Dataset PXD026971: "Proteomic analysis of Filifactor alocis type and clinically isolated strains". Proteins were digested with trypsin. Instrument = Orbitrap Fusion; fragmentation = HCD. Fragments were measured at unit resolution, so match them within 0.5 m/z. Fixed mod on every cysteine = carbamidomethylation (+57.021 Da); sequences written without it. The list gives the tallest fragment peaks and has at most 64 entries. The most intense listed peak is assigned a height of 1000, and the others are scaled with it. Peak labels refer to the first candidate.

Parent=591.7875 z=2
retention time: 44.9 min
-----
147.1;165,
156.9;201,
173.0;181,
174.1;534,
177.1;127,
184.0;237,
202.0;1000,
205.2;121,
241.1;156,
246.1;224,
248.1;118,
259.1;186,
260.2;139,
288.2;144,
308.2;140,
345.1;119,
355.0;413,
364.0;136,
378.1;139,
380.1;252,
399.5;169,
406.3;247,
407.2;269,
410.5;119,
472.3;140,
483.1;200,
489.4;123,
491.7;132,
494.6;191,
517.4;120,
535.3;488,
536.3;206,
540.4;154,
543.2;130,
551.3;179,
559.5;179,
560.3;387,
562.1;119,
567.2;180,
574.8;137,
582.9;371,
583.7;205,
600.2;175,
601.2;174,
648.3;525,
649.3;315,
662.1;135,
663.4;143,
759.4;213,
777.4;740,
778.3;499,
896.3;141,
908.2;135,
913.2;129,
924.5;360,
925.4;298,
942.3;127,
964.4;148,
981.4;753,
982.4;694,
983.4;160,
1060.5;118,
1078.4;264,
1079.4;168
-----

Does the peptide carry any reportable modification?
None.

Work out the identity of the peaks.
147.1 -> y(1) +K | 248.1 -> y(2) +T | 535.3 -> y(5) +ESA | 648.3 -> y(6) +I | 924.5 -> y(8) +FE | 981.4 -> y(9) +G | 202.0 -> b(2) +NS | 259.1 -> b(3) +G | 964.4 -> y(9)-NH3 | 184.0 -> b(2)-H2O | 241.1 -> b(3)-H2O | 174.1 -> a(2) | 378.1 -> a(4) | 406.3 -> y(4) or b(4) | 759.4 -> b(7)-H2O or y(7)-H2O | 777.4 -> y(7) or b(7) | 582.9 -> precursor-H2O^2+ | 536.3 -> y(5) isotope

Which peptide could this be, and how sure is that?
* NSGFEIESATK: 0.99

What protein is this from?
Bifunctional ligase/repressor BirA (birA, D6GRD8), residues 47 to 57.

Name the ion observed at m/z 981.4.
You are looking at y(9) at m/z 981.4, which corresponds to the last 9 residues (GFEIESATK), charge 1+.

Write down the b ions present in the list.
b2 and b3.

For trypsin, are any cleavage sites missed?
None present.